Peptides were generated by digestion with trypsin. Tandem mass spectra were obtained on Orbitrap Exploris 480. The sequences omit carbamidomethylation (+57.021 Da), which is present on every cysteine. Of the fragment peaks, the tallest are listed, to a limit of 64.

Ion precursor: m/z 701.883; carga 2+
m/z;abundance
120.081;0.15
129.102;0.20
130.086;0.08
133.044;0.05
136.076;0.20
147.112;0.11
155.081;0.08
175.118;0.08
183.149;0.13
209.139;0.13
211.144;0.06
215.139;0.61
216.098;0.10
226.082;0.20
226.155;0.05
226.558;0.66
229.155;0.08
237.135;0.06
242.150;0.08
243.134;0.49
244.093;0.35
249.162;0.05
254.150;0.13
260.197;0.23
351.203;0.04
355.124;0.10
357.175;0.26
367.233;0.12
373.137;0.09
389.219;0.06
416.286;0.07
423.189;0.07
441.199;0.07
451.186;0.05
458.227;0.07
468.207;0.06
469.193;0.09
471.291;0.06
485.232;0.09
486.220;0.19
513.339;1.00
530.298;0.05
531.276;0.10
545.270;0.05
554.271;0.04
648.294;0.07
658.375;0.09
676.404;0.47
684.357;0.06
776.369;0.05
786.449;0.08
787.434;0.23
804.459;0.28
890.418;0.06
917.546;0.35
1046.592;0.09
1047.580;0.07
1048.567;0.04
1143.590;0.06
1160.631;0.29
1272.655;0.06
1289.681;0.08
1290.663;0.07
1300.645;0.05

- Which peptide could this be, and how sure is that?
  {"IENELQYPGVLK": "99%"}

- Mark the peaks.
  - y1, 147.112
- y2, 260.197
- y4, 416.286
- y5, 513.339
- y6, 676.404
- y7, 804.459
- y8, 917.546
- y9, 1046.592
- y10, 1160.631
- y11, 1289.681
- b2, 243.134
- b3, 357.175
- b4, 486.220
- b7, 890.418
- y1-H2O, 129.102
- y1-NH3, 130.086
- y7-NH3, 787.434
- y11-NH3, 1272.655
- b4-H2O, 468.207
- b4-NH3, 469.193
- a2, 215.139
- a4, 458.227
- PG internal, 155.081
- EN-CO internal, 216.098
- EN-H2O internal, 226.082
- LQ internal, 242.150
- EN internal, 244.093
- PGV internal, 254.150
- ENE-H2O internal, 355.124
- PGVL internal, 367.233
- ENE internal, 373.137
- NELQ internal, 485.232
- immonium Y, 136.076

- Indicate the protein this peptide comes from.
  Ribonuclease Y (rny, A0AAE6CET6), residues 490 to 501.